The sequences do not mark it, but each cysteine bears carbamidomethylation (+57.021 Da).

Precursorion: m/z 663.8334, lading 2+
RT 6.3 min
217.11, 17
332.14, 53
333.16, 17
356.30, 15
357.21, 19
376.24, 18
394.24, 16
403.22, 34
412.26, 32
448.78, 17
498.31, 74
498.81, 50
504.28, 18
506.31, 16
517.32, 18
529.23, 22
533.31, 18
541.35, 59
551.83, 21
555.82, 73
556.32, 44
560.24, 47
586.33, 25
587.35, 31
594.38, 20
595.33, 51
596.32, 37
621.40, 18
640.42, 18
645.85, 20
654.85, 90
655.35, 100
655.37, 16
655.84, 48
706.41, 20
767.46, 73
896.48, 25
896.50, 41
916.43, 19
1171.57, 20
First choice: SEDVEQVKKQH
ID confidence: 0.99
Molecular formula: C55H91N17O21 | Error: -4.0 ppm | Matched intensity: 46% | Bond coverage: 6 of 10 | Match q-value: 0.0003 | Precursor neutral mass: 1325.652 Da
Annotation:
217.11	b2
332.14	b3
394.24	y3-H2O
403.22	a4
412.26	y3
448.78	y7++
498.31	y8++
555.82	y9++
560.24	b5
586.33	b10++
621.40	y5-H2O
654.85	precursor-H2O++
767.46	y6
896.50	y7
1171.57	b10

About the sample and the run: The sample material stems from Homo sapiens. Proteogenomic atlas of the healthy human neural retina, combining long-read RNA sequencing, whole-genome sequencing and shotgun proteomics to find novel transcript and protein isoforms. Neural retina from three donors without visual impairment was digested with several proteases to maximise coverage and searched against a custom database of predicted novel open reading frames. Conditions of this sample: material: neural retina; clinical group: healthy (no visual impairment). Protease for the digest: chymotrypsin. Instrument = timsTOF Pro 2. Fragment masses are of low resolution, good to about 0.5 m/z.